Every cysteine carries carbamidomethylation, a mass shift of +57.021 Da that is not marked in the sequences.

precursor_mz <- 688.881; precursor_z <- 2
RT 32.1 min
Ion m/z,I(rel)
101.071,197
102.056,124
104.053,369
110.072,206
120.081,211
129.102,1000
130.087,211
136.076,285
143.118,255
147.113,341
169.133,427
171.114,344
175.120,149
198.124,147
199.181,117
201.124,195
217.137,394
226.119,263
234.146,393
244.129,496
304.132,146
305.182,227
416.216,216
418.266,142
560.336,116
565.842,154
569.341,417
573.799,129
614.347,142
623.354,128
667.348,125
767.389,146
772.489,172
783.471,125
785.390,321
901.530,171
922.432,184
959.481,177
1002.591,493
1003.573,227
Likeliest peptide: MN(+0.98)KTELVAAIASK
Assignment confidence: very strong, 99%
Modified residues: deamidation on N2
Chemical formula: C59H105N15O20S
Theoretical neutral mass: 1375.7381 Da
Explained intensity: 43%
Cleavages seen: 10 of 12
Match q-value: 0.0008
Species: Anaerostipes caccae
Measured neutral mass: 1375.747 Da
Order not fixed by the main ion series: L6-V7
Ions assigned:
| m/z | ion |
|---|---|
| 129.102 | y1-H2O |
| 1002.591 | y10 |
| 234.146 | y2 |
| 104.053 | immonium M |
| 147.113 | y1 |
| 305.182 | y3 |
| 130.087 | y1-NH3 |
| 959.481 | b9 |
| 772.489 | y8 |
| 901.530 | y9 |
| 565.842 | y11(2+) |
| 614.347 | y12-H2O(2+) |
| 418.266 | y4 |
| 623.354 | y12(2+) |
| 102.056 | immonium E |
| 560.336 | y6 |

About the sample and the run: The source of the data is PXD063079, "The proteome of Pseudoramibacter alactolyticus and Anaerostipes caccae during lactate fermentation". Species listed for the study: Anaerostipes caccae and Pseudoramibacter alactolyticus. Sample details: material: cells; time: mid-exponential phase. The peptides come from proteins digested with trypsin. How were the spectra acquired? On Q Exactive, using HCD.